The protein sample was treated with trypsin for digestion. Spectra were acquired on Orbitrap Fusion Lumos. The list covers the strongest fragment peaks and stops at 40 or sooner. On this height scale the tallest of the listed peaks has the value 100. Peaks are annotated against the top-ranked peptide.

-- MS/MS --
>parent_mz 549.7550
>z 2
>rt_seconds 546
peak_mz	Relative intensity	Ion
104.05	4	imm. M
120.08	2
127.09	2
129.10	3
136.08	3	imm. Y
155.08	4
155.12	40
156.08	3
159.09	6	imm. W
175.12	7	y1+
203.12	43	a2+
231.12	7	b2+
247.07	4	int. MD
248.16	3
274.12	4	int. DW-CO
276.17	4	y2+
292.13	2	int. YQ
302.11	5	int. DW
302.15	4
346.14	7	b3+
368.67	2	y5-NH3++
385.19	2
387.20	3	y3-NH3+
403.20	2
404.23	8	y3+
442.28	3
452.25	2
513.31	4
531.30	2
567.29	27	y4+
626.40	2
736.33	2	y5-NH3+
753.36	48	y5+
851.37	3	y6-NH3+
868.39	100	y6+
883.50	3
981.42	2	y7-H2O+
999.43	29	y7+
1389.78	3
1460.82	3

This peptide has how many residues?
The peptide has 8 residues.

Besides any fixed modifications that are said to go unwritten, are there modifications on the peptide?
Negative.

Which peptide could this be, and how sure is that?
VMDWYQTR (confident, 99%)

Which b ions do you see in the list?
b2 and b3.

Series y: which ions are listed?
y1, y2, y3, y4, y5, y6 and y7.